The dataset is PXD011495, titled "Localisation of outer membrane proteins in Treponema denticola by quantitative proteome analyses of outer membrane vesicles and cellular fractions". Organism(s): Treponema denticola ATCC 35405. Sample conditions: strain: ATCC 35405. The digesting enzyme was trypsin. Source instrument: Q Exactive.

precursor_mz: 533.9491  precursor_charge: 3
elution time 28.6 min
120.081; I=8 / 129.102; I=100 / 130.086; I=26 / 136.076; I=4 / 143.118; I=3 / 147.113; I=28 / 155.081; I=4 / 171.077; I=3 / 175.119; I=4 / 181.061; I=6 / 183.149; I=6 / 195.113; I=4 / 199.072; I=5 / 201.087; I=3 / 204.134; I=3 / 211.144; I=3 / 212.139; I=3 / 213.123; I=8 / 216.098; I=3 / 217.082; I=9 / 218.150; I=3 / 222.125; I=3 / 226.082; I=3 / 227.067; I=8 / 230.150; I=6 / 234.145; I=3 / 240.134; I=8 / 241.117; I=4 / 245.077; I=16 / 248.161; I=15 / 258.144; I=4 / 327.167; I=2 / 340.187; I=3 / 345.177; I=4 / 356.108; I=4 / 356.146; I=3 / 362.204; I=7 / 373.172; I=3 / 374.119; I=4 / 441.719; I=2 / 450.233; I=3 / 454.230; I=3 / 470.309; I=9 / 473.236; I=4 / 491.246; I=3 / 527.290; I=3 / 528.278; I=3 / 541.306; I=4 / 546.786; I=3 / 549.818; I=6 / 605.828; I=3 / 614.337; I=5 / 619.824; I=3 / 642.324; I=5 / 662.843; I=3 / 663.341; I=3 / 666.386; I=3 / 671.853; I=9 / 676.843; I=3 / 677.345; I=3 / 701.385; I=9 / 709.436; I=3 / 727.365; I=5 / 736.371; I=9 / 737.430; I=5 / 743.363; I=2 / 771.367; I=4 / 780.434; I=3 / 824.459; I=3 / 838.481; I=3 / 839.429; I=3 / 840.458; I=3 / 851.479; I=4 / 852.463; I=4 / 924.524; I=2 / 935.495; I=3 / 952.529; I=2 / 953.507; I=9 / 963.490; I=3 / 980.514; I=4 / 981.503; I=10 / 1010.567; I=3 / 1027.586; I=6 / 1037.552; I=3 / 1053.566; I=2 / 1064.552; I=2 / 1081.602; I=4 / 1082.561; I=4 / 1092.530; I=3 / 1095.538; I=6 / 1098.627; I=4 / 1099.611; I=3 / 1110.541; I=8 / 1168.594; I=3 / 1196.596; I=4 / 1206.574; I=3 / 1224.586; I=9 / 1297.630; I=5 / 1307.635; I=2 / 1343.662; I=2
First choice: KEDEAGLRPIENTK
Est. probability: 99%
PTMs: none; Calculated monoisotopic mass: 1598.8264 Da; Error: -0.6 ppm; Bonds covered: 11 of 13; Taxon: Treponema denticola
Fragment assignments: 129.10 [y1-H2O], 147.11 [y1], 130.09 [y1-NH3], 248.16 [y2], 701.39 [y6], 671.85 [y12++], 736.37 [y13++], 240.13 [b2-H2O], 362.20 [y3], 1027.59 [y9], 230.15 [a2], 549.82 [y10++], 614.34 [y11++], 727.37 [b13++], 356.11 [int. EDE-H2O], 241.12 [b2-NH3], 345.18 [a3], 258.14 [b2], 1081.60 [y10-NH3], 541.31 [y10-NH3++], 374.12 [int. EDE], 1098.63 [y10], 473.24 [y4-H2O], 663.34 [y12-NH3++], 491.25 [y4], 1010.57 [y9-NH3], 340.19 [int. PIE], 605.83 [y11-NH3++], 840.46 [y7-NH3], 619.82 [b11++], 454.23 [int. PIEN], 450.23 [b8++], 373.17 [b3], 356.15 [b3-NH3], 528.28 [parent-NH3+++], 677.35 [b12++ isotope], 546.79 [b10-NH3++], 662.84 [y12-H2O++], 676.84 [b12++], 441.72 [b8-NH3++], 743.36 [b7]